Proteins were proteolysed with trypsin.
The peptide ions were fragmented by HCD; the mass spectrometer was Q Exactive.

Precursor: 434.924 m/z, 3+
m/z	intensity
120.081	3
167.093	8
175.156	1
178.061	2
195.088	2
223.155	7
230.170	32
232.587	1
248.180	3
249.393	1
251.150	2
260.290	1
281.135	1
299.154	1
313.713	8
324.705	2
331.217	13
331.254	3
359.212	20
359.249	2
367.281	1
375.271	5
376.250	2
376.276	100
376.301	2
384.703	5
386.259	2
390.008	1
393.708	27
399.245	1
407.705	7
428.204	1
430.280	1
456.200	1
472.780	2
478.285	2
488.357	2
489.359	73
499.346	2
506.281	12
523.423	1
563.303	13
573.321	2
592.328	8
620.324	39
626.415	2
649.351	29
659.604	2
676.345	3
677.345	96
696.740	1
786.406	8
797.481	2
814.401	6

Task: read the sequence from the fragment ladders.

The precursor has m/z 434.924 and charge 3+, which gives a neutral mass of 1301.750 Da.

y series, reading in from the C-terminus, initial value water plus a proton (19.018):
y1 376.276: +357.258 = K(+229.16)
y2 489.359: +113.083 = L/I
y3 626.415: +137.056 = H
y(n) 797.481: +171.066 = a gap that could be G + N
From the last y ion to the intact peptide (MH+): 505.28 = a gap that could be E + F, after taking off the terminal +229.16

b series, N-terminal end first, starting from the mass of a proton (1.007):
b1 359.212: +358.205 = E with the terminal +229.16
b2 506.281: +147.069 = F
b3 563.303: +57.022 = G
b4 620.324: +57.021 = G
b5 677.345: +57.021 = G
b6 814.401: +137.056 = H
From: last b ion; to: whole peptide (MH+ - H2O); difference: 470.35 = a gap that could be K(+229.16) + L/I

The spectrum is assigned to (tmt)-EFGGGHIK(tmt), calculated mass 1301.750 Da. The steps do not tell L from I, so the letters chosen there are not shown by the ladders.

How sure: 0.99
Peak labels: Imm-F (120.081); GH-CO internal (167.093); GH internal (195.088); HI-CO internal (223.155); cleaved tag (230.170); HI internal (251.150); y3²⁺ (313.713); a1 (331.217); b1 (359.212); y1-NH3 (359.249); y1 (376.276); y6²⁺ (399.245); b6²⁺ (407.705); y7²⁺ (472.780); a2 (478.285); y2 (489.359); b2 (506.281); b3 (563.303); a4 (592.328); b4 (620.324); y3 (626.415); a5 (649.351); b5 (677.345); a6 (786.406); y6 (797.481); b6 (814.401)